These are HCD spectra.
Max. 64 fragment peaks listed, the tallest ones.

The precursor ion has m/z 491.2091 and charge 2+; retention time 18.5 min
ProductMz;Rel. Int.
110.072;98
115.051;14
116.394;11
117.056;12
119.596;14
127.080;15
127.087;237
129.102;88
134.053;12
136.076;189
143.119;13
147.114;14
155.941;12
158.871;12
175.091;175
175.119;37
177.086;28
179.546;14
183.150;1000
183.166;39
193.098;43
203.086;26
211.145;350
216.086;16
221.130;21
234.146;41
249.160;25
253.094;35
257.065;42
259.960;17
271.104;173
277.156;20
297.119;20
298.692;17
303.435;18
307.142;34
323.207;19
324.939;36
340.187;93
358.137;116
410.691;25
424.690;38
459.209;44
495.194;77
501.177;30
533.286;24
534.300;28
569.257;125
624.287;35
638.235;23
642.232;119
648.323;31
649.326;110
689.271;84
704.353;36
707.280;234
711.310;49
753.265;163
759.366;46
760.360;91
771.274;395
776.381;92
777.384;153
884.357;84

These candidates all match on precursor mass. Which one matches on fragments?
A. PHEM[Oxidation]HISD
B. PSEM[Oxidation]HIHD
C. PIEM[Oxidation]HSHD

It's C: PIEM[Oxidation]HSHD.

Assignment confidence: secure
Peaks accounted for: immonium H 110.072 | a2 183.150 | b2 211.145 | y2-H2O 253.094 | y2 271.104 | b3 340.187 | y3 358.137 | b7(2+) 424.690 | prec-CH4SO(2+) 459.209 | y4 495.194 | internal EM[Oxidation]HS 501.177 | b5 624.287 | y5 642.232 | y6-CH4SO 707.280 | b6 711.310 | y6-H2O 753.265 | y6 771.274 | y7 884.357